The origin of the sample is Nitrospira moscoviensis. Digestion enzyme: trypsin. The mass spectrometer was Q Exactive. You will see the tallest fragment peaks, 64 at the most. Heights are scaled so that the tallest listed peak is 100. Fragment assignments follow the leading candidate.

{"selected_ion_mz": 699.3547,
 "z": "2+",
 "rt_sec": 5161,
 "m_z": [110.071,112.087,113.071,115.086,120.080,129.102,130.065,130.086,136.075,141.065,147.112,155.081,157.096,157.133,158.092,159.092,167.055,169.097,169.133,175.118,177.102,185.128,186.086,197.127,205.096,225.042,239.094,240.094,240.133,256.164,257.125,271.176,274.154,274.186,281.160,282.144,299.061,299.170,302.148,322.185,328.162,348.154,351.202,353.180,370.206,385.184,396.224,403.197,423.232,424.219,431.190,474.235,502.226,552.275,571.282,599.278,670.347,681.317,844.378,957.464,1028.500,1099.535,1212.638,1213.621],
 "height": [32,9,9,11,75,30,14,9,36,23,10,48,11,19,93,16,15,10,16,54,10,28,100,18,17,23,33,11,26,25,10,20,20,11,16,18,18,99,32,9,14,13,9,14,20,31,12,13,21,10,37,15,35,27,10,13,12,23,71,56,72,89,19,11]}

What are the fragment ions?
175.118  y1+
322.185  y2+
423.232  y3+
552.275  y4+
681.317  y5+
844.378  y6+
957.464  y7+
1028.500  y8+
1099.535  y9+
186.086  b2+
299.170  b3+
370.206  b4+
281.160  b3-H2O+
282.144  b3-NH3+
353.180  b4-NH3+
424.219  b5-NH3+
158.092  a2+
271.176  a3+
157.133  int AL-CO
185.128  int AL
256.164  int ALA
112.087  imm R-NH3
120.080  imm F
136.075  imm Y

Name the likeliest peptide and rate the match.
{"NALAALYEETFR": "99%"}

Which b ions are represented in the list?
b2, b3 and b4.

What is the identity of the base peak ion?
m/z 186.086 is labelled b2+, which refers to the first 2 residues (NA), charge 1+.

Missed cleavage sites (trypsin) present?
There are none.

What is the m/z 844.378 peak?
Ion y6+ is the peak at m/z 844.378: the last 6 residues (YEETFR), charge 1+.